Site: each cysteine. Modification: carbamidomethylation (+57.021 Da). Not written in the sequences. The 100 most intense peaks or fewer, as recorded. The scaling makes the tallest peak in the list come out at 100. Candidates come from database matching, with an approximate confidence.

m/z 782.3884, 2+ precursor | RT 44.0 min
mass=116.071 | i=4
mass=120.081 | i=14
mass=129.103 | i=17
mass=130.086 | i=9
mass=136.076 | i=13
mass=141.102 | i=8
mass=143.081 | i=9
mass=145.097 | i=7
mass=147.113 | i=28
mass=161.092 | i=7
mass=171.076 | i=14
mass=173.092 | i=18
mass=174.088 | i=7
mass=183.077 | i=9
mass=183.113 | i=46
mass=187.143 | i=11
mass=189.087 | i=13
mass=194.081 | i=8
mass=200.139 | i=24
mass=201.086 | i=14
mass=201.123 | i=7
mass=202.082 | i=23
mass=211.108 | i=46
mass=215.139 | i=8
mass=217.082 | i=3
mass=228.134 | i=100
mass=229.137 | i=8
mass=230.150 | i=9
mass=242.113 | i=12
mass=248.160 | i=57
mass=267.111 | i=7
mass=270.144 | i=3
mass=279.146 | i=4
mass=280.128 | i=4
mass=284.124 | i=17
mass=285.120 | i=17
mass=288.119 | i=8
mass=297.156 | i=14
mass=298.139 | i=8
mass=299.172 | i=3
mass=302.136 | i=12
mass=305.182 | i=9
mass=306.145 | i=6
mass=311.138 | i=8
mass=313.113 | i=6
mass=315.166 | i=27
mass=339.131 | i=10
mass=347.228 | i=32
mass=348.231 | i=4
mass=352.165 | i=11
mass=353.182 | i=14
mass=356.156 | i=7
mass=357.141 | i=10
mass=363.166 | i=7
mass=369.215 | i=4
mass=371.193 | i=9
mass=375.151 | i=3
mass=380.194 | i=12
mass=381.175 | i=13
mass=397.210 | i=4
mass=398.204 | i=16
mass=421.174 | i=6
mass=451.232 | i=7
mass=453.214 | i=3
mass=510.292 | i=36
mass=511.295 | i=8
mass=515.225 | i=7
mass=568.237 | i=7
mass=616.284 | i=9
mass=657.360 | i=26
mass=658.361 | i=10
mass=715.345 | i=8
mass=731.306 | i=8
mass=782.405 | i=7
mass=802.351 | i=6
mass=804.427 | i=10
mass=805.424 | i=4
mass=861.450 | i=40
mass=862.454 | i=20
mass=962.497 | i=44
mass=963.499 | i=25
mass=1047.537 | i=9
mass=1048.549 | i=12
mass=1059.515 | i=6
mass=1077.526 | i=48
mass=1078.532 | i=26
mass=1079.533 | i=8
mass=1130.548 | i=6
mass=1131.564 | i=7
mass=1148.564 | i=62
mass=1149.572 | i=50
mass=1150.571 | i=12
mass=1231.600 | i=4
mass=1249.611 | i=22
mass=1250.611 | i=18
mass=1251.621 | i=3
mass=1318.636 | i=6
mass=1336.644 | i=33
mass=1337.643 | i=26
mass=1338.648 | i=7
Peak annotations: {"228.134": "b2+", "1148.564": "y10+", "248.160": "y2+", "1149.572": "y10+ M+1", "1077.526": "y9+", "183.113": "int VT-H2O", "211.108": "b2-NH3+", "962.497": "y8+", "861.450": "y7+", "510.292": "y4+", "1336.644": "y12+", "347.228": "y3+", "147.113": "y1+", "315.166": "b3+", "657.360": "y5+", "1337.643": "y12+ M+1", "1078.532": "y9+ M+1", "963.499": "y8+ M+1", "200.139": "a2+", "202.082": "int NS", "1249.611": "y11+", "862.454": "y7+ M+1", "1250.611": "y11+ M+1", "173.092": "int TA", "129.103": "y1-H2O+", "398.204": "b4-H2O+", "171.076": "int ST-H2O", "120.081": "immonium F", "297.156": "b3-H2O+", "136.076": "immonium Y", "189.087": "int ST", "1150.571": "y10+ M+2", "352.165": "int GFF", "804.427": "y6+", "658.361": "y5+ M+1", "230.150": "y2-H2O+", "130.086": "y1-NH3+", "229.137": "b2+ M+1", "298.139": "b3-NH3+", "311.138": "int FY", "511.295": "y4+ M+1", "1079.533": "y9+ M+2", "288.119": "int TAD", "161.092": "int ST-CO", "1338.648": "y12+ M+2", "174.088": "int NS-CO", "145.097": "int TA-CO", "201.123": "int VT", "421.174": "int DTGF", "1130.548": "y10-H2O+", "1318.636": "y12-H2O+", "306.145": "int TGF", "1059.515": "y9-H2O+", "348.231": "y3+ M+1", "1231.600": "y11-H2O+", "805.424": "y6+ M+1", "375.151": "int STAD", "453.214": "int TGFF", "217.082": "int DT", "1251.621": "y11+ M+2"}
First choice: LNSTADTGFFYVTK [0.99]
Modified residues: none
Explained intensity: 78%
Bonds covered: 12 of 13
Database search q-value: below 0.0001
Organism: Caulobacter vibrioides
Stretches of unproven order: L1-N2

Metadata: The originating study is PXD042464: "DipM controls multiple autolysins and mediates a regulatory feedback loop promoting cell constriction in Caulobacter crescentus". The specimen is from Caulobacter vibrioides. Experimental condition: strain: NA1000 derivative; material: cells; extract: anti-FLAG co-immunoprecipitation after formaldehyde crosslinking. Proteolysis was carried out with trypsin. Fragmentation was carried out by HCD, with Q Exactive Plus as the instrument.